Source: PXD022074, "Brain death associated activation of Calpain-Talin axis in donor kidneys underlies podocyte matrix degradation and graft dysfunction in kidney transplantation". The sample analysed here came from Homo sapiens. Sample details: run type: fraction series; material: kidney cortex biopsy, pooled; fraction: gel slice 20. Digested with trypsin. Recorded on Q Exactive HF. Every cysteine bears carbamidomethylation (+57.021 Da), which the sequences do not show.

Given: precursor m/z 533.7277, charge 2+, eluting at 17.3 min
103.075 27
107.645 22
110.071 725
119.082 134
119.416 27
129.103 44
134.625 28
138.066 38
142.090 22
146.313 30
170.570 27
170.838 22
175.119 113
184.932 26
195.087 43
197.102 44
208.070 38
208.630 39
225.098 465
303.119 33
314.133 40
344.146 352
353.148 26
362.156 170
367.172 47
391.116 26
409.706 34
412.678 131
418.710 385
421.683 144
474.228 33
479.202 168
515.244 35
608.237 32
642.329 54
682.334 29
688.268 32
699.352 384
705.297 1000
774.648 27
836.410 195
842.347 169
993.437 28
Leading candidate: SHHPESGCR
Certainty: 99%
Chemical formula: C41H63N17O15S
Error: -0.2 ppm
Backbone bonds with an ion: 5 of 8
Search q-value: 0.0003
Protein's organism: Homo sapiens
Peak assignments: 175.119: y1, 479.202: y4, 608.237: y5, 705.297: y6, 353.148: y6^2+, 842.347: y7, 421.683: y7^2+, 225.098: b2, 362.156: b3, 688.268: y6-17, 412.678: y7-18^2+, 344.146: b3-18, 197.102: a2, 314.133: int PES, 110.071: immonium H